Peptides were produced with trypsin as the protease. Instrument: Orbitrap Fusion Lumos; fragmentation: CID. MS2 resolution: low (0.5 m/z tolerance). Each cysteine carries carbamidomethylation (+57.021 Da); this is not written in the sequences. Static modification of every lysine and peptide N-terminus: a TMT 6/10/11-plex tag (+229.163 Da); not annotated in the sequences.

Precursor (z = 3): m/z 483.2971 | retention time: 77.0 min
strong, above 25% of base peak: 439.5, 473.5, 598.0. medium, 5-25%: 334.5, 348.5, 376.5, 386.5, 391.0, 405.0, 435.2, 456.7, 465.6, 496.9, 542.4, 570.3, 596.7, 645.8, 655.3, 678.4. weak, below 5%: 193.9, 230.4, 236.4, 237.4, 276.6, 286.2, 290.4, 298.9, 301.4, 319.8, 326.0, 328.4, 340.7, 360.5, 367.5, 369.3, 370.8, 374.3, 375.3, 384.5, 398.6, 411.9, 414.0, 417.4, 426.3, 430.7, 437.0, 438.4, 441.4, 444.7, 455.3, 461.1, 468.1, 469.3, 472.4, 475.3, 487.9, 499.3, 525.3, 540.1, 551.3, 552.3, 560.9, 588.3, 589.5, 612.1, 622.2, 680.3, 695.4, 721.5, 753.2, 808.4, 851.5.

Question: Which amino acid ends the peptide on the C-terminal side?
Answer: Lysine, symbol K.

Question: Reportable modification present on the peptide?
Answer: Yes. Present: phosphorylation on S6.

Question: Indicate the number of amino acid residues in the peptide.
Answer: 8 amino acid residues.

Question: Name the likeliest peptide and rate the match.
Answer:
1. RIPVLS[Phospho]PK	confident, 99%

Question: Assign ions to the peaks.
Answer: y4-H3PO4++ = 328.4 | b4++ = 348.5 | y1 = 376.5 | b1 = 386.5 | b5++ = 405.0 | b6-H3PO4++ = 439.5 | y2 = 473.5 | b7-H3PO4++ = 487.9 | y3-H3PO4 = 542.4 | b3 = 596.7